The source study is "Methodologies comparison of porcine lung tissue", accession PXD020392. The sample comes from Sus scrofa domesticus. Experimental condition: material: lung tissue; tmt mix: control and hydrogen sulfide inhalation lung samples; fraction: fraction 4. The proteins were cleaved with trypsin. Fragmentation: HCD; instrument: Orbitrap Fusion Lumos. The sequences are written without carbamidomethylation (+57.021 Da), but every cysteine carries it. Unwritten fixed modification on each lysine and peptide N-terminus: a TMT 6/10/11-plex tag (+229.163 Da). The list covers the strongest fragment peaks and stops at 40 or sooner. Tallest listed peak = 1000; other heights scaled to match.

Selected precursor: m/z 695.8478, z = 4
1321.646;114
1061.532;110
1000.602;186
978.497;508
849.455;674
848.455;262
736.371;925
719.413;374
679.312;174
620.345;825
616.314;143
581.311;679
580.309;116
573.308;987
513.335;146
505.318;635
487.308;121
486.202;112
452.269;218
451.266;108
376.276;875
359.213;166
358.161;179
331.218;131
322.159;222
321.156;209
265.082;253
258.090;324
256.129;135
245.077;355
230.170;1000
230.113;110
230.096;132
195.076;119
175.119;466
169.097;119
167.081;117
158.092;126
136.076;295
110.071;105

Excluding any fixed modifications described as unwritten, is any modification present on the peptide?
No, none to report.

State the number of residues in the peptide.
A total of 20 residues.

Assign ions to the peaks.
y(1)+ (376.276) | y(2)+ (505.318) | y(3)+ (620.345) | y(4)+ (719.413) | y(5)+ (848.455) | b(1)+ (359.213) | b(3)+ (573.308) | b(4)+ (736.371) | b(5)+ (849.455) | b(6)+ (978.497) | b(9)+ (1321.646) | y(2)-H2O+ (487.308) | b(7)-H2O+ (1061.532) | a(1)+ (331.218) | internal-PA (169.097) | internal-PC-CO (230.096) | internal-TQ (230.113) | internal-DE (245.077) | internal-PAS (256.129) | internal-PC (258.090) | internal-PCVE (486.202) | Y immonium (136.076) | intact tag (230.170)

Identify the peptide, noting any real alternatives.
EVDYLETQNPASPCVEVDEK
P(correct): 0.99